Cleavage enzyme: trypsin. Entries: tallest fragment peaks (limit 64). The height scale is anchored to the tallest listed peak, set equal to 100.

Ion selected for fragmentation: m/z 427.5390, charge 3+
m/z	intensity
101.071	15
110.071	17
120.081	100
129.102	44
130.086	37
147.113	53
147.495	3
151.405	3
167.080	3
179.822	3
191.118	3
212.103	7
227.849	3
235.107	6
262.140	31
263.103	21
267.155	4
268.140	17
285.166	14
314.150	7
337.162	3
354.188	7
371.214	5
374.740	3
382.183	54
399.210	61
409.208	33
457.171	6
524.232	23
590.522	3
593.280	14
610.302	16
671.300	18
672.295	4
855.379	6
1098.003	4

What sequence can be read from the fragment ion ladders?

The precursor ion at m/z 427.5390 carries charge 3+, so its neutral mass is 1279.595 Da.

The y series goes from the C-terminus, and its starting value is water plus a proton (19.018):
y1 147.113: +128.095 = K
y2 262.140: +115.027 = D
y3 409.208: +147.068 = F
y4 524.232: +115.024 = D
y5 671.300: +147.068 = F
The whole peptide (MH+) lies 609.30 above the last y ion, matching an unassigned stretch

For the b series, read from the N-terminus and start from a proton (1.007):
b2 285.166: +284.159 = a gap that fits Q + R (order open)
b3 399.210: +114.044 = N
b5 610.302: +211.092 = a gap that fits N + P (order open)

Combined: [gap 284.159]N[gap 211.092]FDFDK. These steps give only the mass of each gap.

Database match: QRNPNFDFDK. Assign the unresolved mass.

- QR: calculated 284.160, observed 284.159
- PN: calculated 211.096, observed 211.092
Peptide mass: 1279.595 Da (calculated).

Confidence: 99%
Identified fragments: a1 at 101.071 | F immonium at 120.081 | y1-H2O at 129.102 | y1-NH3 at 130.086 | y1 at 147.113 | int(NP) at 212.103 | int(FD-CO) at 235.107 | y2 at 262.140 | int(FD) at 263.103 | b2-H2O at 267.155 | b2-NH3 at 268.140 | b2 at 285.166 | a3 at 371.214 | b3-NH3 at 382.183 | b3 at 399.210 | y3 at 409.208 | y4 at 524.232 | b5-NH3 at 593.280 | b5 at 610.302 | y5 at 671.300 | b7-NH3 at 855.379